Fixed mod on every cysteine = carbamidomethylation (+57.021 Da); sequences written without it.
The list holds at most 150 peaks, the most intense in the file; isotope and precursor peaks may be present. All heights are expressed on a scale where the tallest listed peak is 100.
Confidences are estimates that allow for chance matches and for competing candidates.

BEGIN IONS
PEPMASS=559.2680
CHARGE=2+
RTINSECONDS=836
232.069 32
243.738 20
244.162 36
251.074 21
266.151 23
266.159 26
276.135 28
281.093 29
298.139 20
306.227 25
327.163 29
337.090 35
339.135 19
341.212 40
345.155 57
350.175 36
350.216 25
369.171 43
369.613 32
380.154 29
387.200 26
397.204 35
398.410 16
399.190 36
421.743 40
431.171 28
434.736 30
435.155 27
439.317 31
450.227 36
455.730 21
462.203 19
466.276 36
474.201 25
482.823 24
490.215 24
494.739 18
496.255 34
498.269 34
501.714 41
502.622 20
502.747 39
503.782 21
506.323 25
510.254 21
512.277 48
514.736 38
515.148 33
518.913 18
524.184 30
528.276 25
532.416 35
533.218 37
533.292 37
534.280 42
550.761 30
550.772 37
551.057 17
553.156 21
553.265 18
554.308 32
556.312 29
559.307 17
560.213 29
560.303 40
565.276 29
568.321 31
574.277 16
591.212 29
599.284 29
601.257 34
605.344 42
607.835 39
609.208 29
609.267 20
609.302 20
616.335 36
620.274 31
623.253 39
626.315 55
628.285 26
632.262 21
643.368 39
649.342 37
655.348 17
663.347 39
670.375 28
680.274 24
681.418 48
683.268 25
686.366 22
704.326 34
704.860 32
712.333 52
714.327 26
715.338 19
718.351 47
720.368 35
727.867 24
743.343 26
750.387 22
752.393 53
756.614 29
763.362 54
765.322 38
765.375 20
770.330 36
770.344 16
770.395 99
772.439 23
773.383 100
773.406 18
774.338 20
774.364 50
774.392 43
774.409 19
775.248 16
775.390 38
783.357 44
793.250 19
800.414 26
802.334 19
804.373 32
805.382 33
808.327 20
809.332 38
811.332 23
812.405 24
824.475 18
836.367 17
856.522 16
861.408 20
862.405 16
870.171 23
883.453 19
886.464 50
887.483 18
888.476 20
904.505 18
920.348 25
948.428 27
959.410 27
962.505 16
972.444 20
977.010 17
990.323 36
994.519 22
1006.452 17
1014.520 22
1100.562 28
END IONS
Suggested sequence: CALFQVDHK (prob. 0.50); another sequence or form (prob. 0.50)
Measured neutral mass: 1116.521 Da
Matched peaks: 232.069 is b_2, 266.159 is y_2-H2O, 345.155 is b_3, 387.200 is y_6++, 399.190 is y_3, 434.736 is y_7-H2O++, 498.269 is y_4, 550.761 is precursor-NH3++, 620.274 is b_5, 626.315 is y_5, 773.383 is y_6, 886.464 is y_7

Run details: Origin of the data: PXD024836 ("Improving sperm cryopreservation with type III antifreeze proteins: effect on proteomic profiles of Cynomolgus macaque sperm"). Conditions of this sample: organism: Macaca fascicularis; material: sperm. Proteolysis was carried out with trypsin. Analysis was carried out on timsTOF Pro.